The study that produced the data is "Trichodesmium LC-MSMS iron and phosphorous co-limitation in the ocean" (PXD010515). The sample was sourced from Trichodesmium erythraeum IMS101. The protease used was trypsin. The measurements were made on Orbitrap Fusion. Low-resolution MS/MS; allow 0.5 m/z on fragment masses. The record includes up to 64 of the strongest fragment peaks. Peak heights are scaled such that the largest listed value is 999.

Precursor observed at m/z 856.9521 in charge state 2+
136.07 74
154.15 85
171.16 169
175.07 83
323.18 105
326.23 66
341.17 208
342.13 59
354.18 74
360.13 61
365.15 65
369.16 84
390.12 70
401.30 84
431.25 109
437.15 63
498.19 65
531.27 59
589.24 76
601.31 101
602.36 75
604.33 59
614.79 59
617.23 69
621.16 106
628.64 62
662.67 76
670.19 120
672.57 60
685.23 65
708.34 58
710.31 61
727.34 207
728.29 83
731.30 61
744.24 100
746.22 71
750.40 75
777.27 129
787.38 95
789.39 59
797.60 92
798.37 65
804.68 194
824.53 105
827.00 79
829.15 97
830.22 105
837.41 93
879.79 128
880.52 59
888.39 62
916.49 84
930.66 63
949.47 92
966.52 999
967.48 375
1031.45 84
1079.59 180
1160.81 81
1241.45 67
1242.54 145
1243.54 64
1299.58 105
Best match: GLNGEYIPAAPGGDLLR (confident, 99%)
Molecular formula: C76H121N21O24; Mass error: +0.2 ppm; Share of listed intensity explained: 41%; Cleavages seen: 8 of 16; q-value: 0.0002; Source protein: magnesium chelatase (Tery_0866, Q117Q2); Organism: Trichodesmium erythraeum; Precursor neutral mass: 1711.890 Da; Order not fixed by the main ion series: G1-L2, N3-G4, P8-A10, P11-D14
Peak annotations: [(175.07, "y1"), (401.30, "y3"), (727.34, "y7"), (966.52, "y10"), (1079.59, "y11"), (1242.54, "y12"), (171.16, "b2"), (342.13, "b4"), (498.19, "y4-H2O"), (710.31, "y7-NH3"), (949.47, "y10-NH3"), (531.27, "y11-H2O 2+"), (617.23, "b6-NH3"), (136.07, "Imm-Y"), (728.29, "y7 iso1"), (967.48, "y10 iso1"), (1243.54, "y12 iso1")]